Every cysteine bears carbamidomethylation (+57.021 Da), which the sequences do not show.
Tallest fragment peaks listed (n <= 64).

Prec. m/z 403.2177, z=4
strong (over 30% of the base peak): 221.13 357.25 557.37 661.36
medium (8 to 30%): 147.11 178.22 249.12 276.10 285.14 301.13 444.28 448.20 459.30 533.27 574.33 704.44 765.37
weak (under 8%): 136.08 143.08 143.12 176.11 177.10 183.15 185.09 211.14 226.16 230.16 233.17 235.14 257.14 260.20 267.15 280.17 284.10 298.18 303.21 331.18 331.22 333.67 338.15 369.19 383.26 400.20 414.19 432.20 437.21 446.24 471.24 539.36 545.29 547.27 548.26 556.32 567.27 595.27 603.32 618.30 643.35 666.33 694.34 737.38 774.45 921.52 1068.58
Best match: AAVYHFFISDGVRK
Assignment confidence: high, 99%
Modified residues: none
Calculated mass: 1608.8413 Da
Mass error: +0.3 ppm
Explained intensity: 49%
Bond coverage: 10 of 13
Precursor neutral mass: 1608.842 Da
Residues whose order the peaks leave open: V3-Y4, G11-V12
Identified fragments:
ion	m/z
y1	147.11
y2	303.21
y4	459.30
y4++	230.16
y5	574.33
y6	661.36
y6++	331.18
y6+++	221.13
y7	774.45
y8	921.52
y9	1068.58
y10++	603.32
b2	143.08
y5-H2O	556.32
y6-H2O	643.35
b10-H2O++	567.27
internal-HF-CO	257.14
internal-HF	285.14
internal-YH	301.13
internal-VYH	400.20
internal-HFF	432.20
internal-YHF	448.20
internal-AVYH	471.24
internal-VYHF	547.27
internal-YHFF	595.27
imm Y	136.08
Further peaks fit a co-eluting peptide: TFISPIK (2+), giving b2 249.12, y2 260.20, y3 357.25, y4 444.28, y5 557.37, y6 704.44

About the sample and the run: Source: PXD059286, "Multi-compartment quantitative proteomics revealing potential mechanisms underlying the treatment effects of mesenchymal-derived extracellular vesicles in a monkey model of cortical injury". Biological source: Macaca mulatta. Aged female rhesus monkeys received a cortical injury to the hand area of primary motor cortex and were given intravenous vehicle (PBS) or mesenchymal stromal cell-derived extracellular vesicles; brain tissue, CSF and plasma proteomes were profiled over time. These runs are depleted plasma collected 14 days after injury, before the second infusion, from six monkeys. Sample conditions: material: depleted plasma; health: cortical injury of primary motor cortex; time: 14 days after injury (before second infusion). The proteins were cleaved with trypsin. Spectra from Orbitrap Fusion Lumos, fragmentation method HCD.